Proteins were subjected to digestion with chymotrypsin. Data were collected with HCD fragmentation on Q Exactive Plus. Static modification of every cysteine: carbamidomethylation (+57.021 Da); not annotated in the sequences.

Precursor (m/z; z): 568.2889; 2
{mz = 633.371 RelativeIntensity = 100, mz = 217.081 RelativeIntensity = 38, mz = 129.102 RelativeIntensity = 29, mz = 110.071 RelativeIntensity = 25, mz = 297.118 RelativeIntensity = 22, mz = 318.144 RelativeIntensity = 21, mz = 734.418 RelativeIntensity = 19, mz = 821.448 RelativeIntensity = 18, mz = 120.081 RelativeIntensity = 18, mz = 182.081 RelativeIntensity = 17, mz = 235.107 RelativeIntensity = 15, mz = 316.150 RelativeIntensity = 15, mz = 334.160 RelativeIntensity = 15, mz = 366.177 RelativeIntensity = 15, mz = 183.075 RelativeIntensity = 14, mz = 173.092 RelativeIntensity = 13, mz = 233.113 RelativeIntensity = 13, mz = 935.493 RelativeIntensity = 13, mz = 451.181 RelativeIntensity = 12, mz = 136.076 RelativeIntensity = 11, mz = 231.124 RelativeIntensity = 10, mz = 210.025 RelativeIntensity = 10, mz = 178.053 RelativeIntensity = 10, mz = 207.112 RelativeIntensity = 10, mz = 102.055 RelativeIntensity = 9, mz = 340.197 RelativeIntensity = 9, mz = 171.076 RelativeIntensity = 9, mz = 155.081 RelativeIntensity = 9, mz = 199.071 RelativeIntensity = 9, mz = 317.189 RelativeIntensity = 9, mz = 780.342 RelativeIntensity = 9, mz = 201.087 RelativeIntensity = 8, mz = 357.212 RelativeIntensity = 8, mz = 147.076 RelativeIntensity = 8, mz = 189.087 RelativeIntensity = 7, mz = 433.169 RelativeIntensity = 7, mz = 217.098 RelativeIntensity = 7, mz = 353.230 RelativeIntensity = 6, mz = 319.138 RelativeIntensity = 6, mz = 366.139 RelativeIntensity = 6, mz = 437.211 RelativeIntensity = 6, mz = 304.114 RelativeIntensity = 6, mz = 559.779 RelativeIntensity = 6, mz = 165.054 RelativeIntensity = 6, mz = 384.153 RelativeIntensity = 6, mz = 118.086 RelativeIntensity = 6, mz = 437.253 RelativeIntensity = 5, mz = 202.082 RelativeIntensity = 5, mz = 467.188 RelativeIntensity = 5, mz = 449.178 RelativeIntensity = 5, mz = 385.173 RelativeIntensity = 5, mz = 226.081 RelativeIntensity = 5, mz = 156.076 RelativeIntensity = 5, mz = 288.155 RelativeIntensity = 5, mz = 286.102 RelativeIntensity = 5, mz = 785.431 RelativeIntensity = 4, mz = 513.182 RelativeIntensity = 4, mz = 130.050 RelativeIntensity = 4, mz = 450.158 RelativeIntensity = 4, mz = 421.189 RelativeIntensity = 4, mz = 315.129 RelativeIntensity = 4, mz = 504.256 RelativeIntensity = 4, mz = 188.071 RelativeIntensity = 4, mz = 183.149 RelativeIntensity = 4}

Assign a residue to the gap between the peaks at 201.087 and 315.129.
It works out to 114.042, which fits asparagine (N) (residue mass 114.043).

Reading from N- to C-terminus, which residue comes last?
Tyrosine, symbol Y.

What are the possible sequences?
EANSTPVRVY 0.99

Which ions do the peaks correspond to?
182.08 y1
437.25 y3
633.37 y5
317.19 y5²⁺
734.42 y6
821.45 y7
935.49 y8
201.09 b2
315.13 b3
183.08 b2-H2O
297.12 b3-H2O
384.15 b4-H2O
102.06 a1
173.09 a2
559.78 parent-NH3²⁺
353.23 PVR internal
136.08 imm. Y

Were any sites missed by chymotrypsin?
The peptide contains none.

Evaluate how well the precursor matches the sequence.
With a calculated m/z of 568.2907, the error comes to -3.2 ppm.

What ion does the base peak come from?
Identity of m/z 633.371: y5 - the last 5 residues (PVRVY), charge 1+.